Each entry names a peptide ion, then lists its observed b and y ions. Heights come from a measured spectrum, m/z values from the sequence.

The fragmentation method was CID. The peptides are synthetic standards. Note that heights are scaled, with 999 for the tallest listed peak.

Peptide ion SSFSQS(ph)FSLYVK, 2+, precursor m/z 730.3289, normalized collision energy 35
246.181 160 y2
322.140 80 b3
378.718 10 y6++
409.245 579 y3
522.329 220 y4
537.230 130 b5
569.763 130 y9++
609.361 539 y5
643.297 999 y10++
686.813 300 y11++
704.229 80 b6
756.429 200 y6
851.297 50 b7
923.427 460 y7
938.329 30 b8
1051.486 90 y8
1138.518 310 y9
1214.477 70 b10
1285.586 90 y10
1313.545 140 b11

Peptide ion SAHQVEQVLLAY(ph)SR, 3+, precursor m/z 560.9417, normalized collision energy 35
175.119 20 y1
262.151 40 y2
288.613 10 y4++
345.155 180 y5++
390.685 30 b7++
401.697 130 y6++
440.220 250 b8++
451.231 20 y7++
496.762 999 b9++
505.181 410 y3
515.260 50 y8++
523.262 50 b5
553.304 430 b10++
576.218 639 y4
579.781 50 y9++
588.822 300 b11++
652.305 20 b6
689.302 519 y5
693.345 20 y11++
710.337 60 b12++
753.853 20 b13++
761.874 10 y12++
780.363 30 b7
802.386 100 y6
879.432 100 b8
992.516 80 b9

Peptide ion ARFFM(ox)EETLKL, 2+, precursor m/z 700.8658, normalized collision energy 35
228.146 30 b2
260.197 100 y2
373.281 20 y3
474.329 80 y4
513.762 10 y8++
514.729 110 b8++
522.282 40 b4
571.271 30 b9++
587.297 50 y9++
603.371 50 y5
635.318 110 b10++
665.347 80 y10++
669.318 999 b5
798.360 30 b6
927.403 80 b7
1028.451 190 b8
1141.535 549 b9
1173.586 20 y9

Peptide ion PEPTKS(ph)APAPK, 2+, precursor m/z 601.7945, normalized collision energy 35
227.103 60 b2
244.166 40 y2
412.255 40 y4
425.203 10 b4
440.220 190 y8++
480.215 50 b9++
483.293 50 y5
488.747 390 y9++
553.268 999 y10++
553.298 460 b5
650.291 20 y6
879.434 50 y8
959.423 40 b9
976.486 100 y9

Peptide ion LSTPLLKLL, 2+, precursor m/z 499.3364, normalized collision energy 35
201.123 133 b2
245.186 67 y2
348.755 133 y6++
399.224 599 b4
433.789 466 b8++
442.794 266 y8++
696.502 999 y6
753.487 200 b7
797.549 333 y7
866.571 666 b8

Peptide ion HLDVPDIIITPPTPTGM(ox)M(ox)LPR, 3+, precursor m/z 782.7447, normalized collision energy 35
272.172 10 y2
339.166 20 b6++
340.167 20 y5++
395.708 20 b7++
419.202 10 y7++
452.250 80 b8++
465.246 10 b4
508.792 120 b9++
559.316 320 b10++
566.778 10 y10++
615.305 999 y11++
656.369 20 b12++
665.828 200 y12++
677.325 20 b6
679.327 20 y5
706.893 30 b13++
722.370 90 y13++
736.348 20 y6
755.419 80 b14++
790.409 60 b7
834.454 10 b16++
835.454 20 y15++
837.396 10 y7
892.968 10 y16++
903.493 90 b8
907.971 10 b17++
934.448 40 y8
941.494 10 y17++
981.489 10 b18++
1016.578 120 b9
1035.496 20 y9
1038.031 30 b19++
1086.558 30 b20++
1117.625 300 b10
1132.549 50 y10
1229.602 150 y11
1330.649 20 y12

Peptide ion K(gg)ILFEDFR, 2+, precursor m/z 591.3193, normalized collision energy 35
175.119 10 y1
322.187 849 y2
356.229 240 b2
357.166 30 y5++
437.214 80 y3
469.313 350 b3
470.250 50 y7++
566.257 140 y4
616.382 90 b4
713.325 500 y5
745.424 60 b5
826.409 999 y6
860.451 629 b6
939.493 40 y7
1007.520 20 b7

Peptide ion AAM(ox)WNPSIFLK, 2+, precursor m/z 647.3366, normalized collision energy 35
260.197 50 y2
290.117 140 b3
407.265 300 y3
476.196 90 b4
520.349 50 y4
576.299 999 y9++
590.239 420 b5
607.381 40 y5
611.818 110 y10++
687.292 20 b6
704.434 859 y6
774.324 20 b7
818.477 380 y7
887.408 160 b8
1004.556 619 y8
1034.476 70 b9
1147.560 130 b10
1151.592 20 y9

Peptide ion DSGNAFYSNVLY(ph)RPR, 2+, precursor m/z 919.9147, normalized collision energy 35
272.172 10 y2
374.131 10 b4
428.273 30 y3
542.769 60 y8++
592.236 30 b6
624.300 50 y9++
671.302 150 y4
697.834 90 y10++
733.353 70 y11++
755.299 30 b7
784.387 200 y5
790.375 80 y12++
818.885 150 y13++
832.859 20 b14++
842.332 30 b8
862.401 999 y14++
883.455 100 y6
997.498 70 y7
1055.443 40 b10
1084.530 140 y8
1168.527 20 b11
1247.593 110 y9
1394.662 60 y10
1567.658 30 b13
1664.710 10 b14